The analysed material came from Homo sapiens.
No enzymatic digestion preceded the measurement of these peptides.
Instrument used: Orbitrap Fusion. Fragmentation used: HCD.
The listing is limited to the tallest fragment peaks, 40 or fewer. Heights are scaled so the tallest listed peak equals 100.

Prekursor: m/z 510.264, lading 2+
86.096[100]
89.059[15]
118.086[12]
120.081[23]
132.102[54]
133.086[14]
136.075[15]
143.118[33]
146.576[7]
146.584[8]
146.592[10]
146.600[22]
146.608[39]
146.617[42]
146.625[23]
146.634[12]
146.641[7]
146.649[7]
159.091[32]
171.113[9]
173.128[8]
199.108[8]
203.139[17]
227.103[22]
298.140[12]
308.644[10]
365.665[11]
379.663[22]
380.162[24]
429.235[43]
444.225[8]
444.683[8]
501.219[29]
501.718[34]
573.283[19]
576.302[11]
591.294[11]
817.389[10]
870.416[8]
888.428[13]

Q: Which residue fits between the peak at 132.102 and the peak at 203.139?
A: Subtraction gives 71.037, which matches the residue mass of alanine (A) (71.037).

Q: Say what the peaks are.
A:
132.102 → y1
203.139 → y2
429.235 → y4
576.302 → y5
171.113 → b2
444.225 → b4
591.294 → b5
817.389 → b7
888.428 → b8
573.283 → b5-H2O
870.416 → b8-H2O
143.118 → a2
199.108 → int PE-CO
227.103 → int PE
298.140 → int PEA
86.096 → imm(L/I)
120.081 → imm(F)
159.091 → imm(W)

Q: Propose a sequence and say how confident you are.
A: GLWSFPEAL
Estimated confidence: confident, 99%

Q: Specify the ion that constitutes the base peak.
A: The peak at m/z 86.096 belongs to imm(L/I), i.e. the immonium ion of leucine or isoleucine.

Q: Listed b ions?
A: b2, b4, b5, b7 and b8.